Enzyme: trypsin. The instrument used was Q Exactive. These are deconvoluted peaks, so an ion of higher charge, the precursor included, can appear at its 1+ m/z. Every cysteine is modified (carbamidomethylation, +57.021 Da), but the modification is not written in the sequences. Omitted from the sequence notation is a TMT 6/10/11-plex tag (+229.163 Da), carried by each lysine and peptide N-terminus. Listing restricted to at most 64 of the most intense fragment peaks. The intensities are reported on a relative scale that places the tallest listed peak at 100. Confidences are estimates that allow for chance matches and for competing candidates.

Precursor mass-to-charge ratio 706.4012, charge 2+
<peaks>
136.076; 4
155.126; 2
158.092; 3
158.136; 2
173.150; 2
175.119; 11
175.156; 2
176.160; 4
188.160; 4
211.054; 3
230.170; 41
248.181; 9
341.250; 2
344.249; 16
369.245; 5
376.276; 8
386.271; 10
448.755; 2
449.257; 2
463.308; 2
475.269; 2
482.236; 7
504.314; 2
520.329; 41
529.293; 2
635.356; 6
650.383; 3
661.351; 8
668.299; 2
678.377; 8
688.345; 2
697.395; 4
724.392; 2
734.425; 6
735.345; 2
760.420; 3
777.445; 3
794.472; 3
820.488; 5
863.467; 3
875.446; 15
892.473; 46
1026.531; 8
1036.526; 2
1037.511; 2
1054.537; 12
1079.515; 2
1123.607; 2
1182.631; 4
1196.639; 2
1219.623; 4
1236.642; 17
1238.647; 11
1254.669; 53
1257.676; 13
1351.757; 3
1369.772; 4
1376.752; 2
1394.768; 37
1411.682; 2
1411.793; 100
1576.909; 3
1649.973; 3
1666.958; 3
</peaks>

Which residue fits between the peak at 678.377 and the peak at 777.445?
The observed gap, 99.068, agrees with the residue mass of valine (V), 99.068.

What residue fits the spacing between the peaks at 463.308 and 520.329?
For a gap of 57.021, the match is glycine (G), with residue mass 57.021.

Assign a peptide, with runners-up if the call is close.
* RYEVDGSK	confident

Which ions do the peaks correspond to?
- 1411.793: precursor
- 892.473: b5
- 230.170: intact tag
- 520.329: y3
- 875.446: b5-NH3
- 386.271: b1
- 678.377: b3
- 1026.531: y7
- 376.276: y1
- 661.351: b3-NH3
- 734.425: y5
- 635.356: y4
- 697.395: precursor-H2O(2+)
- 136.076: immonium Y
- 650.383: a3
- 760.420: b4-NH3
- 863.467: y6
- 777.445: b4
- 463.308: y2
- 1036.526: b7

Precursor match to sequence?
Calc. m/z 706.4009, error +0.4 ppm.

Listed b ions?
b1, b3, b4, b5 and b7.

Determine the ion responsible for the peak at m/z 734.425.
m/z 734.425 is due to y5, that is, the last 5 residues (VDGSK), charge 1+.

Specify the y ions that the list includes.
y1, y2, y3, y4, y5, y6 and y7.